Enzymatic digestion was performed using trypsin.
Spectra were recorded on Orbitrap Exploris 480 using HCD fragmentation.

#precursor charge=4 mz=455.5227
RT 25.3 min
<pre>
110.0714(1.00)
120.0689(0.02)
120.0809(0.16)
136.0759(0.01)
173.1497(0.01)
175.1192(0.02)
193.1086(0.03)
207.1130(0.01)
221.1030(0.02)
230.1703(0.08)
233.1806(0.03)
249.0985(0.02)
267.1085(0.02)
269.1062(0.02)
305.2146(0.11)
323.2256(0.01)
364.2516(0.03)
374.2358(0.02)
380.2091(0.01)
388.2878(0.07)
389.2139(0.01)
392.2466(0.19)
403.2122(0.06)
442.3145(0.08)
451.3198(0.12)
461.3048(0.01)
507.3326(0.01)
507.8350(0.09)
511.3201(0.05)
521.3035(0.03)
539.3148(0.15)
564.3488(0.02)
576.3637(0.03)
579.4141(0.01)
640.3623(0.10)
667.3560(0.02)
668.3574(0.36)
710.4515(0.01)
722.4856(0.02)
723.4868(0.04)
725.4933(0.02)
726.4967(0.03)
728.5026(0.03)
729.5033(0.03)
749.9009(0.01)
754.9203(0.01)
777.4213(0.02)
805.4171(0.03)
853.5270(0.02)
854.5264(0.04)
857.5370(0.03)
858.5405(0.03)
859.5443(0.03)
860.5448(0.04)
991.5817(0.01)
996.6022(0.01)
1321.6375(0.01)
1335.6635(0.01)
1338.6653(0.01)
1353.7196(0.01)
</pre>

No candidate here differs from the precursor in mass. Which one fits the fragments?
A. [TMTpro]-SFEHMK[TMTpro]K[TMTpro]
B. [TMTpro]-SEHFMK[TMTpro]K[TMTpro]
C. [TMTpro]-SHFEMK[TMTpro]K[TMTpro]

It is A, [TMTpro]-SFEHMK[TMTpro]K[TMTpro]. The counts of b and y ions that match are 9 for A, 6 for B and 6 for C.

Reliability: 99%
Ions assigned: {"451.3198": "y1", "442.3145": "y2^2+", "507.8350": "y3^2+", "576.3637": "y4^2+", "392.2466": "b1", "539.3148": "b2", "668.3574": "b3", "805.4171": "b4", "403.2122": "b4^2+", "521.3035": "b2-18", "364.2516": "a1", "511.3201": "a2", "640.3623": "a3", "777.4213": "a4", "249.0985": "int EH-18", "267.1085": "int EH", "269.1062": "int HM", "564.3488": "int MK[TMTpro]", "110.0714": "imm(H)", "120.0809": "imm(F)", "305.2146": "intact tag"}